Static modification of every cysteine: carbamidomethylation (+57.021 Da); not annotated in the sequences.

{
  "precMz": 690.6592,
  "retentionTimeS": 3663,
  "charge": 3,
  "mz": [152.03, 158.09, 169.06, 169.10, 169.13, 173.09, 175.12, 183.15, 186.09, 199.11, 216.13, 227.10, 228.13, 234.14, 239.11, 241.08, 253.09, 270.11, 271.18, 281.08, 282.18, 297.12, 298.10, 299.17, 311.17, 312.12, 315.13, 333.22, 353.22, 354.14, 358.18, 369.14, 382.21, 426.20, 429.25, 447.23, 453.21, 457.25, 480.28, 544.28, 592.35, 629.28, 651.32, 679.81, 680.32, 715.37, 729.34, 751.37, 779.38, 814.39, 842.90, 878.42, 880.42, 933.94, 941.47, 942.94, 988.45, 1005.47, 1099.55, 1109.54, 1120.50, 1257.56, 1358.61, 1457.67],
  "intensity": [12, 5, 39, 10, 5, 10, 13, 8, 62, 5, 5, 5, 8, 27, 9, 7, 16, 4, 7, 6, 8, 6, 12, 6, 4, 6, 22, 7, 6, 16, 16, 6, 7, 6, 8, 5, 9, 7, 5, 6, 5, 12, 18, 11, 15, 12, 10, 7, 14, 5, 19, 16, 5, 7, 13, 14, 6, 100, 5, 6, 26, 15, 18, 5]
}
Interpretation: GQEAGGIVTHDPEQGFNSAR, 99%
PTMs: none; Calculated mass: 2068.9562 Da; Error: -0.2 ppm; Matched intensity: 68%; Cleavages seen: 13 of 19; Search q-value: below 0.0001; Precursor neutral mass: 2068.956 Da; Order taken from the database: G1-Q2, G6-I7, P12-E13, G15-F16, N17-A19
Peak identities: 175.12: y1+, 447.23: y4+, 651.32: y6+, 779.38: y7+, 1005.47: y9+, 1120.50: y10+, 1257.56: y11+, 629.28: y11++, 1358.61: y12+, 679.81: y12++, 1457.67: y13+, 729.34: y13++, 814.39: y15++, 842.90: y16++, 878.42: y17++, 942.94: y18++, 186.09: b2+, 315.13: b3+, 988.45: y9-NH3+, 933.94: y18-H2O++, 169.06: b2-NH3+, 297.12: b3-H2O+, 298.10: b3-NH3+, 369.14: b4-NH3+, 158.09: a2+, 199.11: int PE-CO, 227.10: int PE, 228.13: int GGI, 239.11: int TH, 253.09: int HD, 299.17: int AGGI, 354.14: int THD, 453.21: int VTHD

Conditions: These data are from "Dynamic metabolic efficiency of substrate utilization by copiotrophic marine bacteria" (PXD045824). Species in the dataset: Alteromonas macleodii and Ruegeria pomeroyi DSS-3. The sample: strain: DSS-3; material: cells; medium: glucose + acetate. Proteolysis: trypsin. MS used: Orbitrap Fusion.